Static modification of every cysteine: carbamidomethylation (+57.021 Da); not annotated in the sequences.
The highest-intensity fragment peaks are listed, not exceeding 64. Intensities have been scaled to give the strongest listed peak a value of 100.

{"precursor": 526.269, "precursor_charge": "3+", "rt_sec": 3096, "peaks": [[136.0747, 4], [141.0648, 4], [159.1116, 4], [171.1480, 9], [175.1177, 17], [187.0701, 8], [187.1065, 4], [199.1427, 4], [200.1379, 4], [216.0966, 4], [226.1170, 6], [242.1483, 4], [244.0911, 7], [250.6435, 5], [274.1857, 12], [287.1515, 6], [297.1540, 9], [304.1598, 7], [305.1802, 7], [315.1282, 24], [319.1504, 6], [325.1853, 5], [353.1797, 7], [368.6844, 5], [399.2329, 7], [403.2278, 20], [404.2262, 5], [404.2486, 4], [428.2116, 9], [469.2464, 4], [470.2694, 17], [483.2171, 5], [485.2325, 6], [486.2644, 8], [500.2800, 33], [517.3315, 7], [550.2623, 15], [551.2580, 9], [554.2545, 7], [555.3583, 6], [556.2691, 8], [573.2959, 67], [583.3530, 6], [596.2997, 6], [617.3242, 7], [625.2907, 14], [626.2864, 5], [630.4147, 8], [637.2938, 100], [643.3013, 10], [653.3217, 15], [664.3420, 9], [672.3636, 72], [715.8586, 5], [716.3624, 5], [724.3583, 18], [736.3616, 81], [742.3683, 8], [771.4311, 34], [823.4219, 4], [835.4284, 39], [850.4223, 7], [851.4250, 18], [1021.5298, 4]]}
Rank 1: ADQLGASVVVSM[+15.9949]VER
Conf.: 99%
Formula: C65H113N19O24S
Share of listed intensity explained: 71%
Cleavages seen: 13 of 14
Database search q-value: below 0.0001
Measured neutral mass: 1575.785 Da
Order not fixed by the main ion series: A1-D2
Fragment matches: 159.1116 = internal-SV-CO, 171.1480 = internal-VV-CO, 175.1177 = y1+, 187.0701 = b2+, 187.1065 = internal-SV, 199.1427 = internal-VV, 216.0966 = internal-GAS, 242.1483 = internal-QL, 244.0911 = internal-DQ, 287.1515 = y5-CH4SO++, 304.1598 = y2+, 315.1282 = b3+, 319.1504 = y5++, 368.6844 = y6++, 403.2278 = y3+, 428.2116 = b4+, 485.2325 = b5+, 486.2644 = y4-CH4SO+, 550.2623 = y4+, 556.2691 = b6+, 573.2959 = y5-CH4SO+, 625.2907 = b7-H2O+, 637.2938 = y5+, 643.3013 = b7+, 672.3636 = y6-CH4SO+, 724.3583 = b8-H2O+, 736.3616 = y6+, 742.3683 = b8+, 771.4311 = y7-CH4SO+, 823.4219 = b9-H2O+, 835.4284 = y7+, 1021.5298 = y9+

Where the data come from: The protein sample was treated with trypsin for digestion. The spectra come from Orbitrap Fusion Lumos, and fragmentation was by HCD.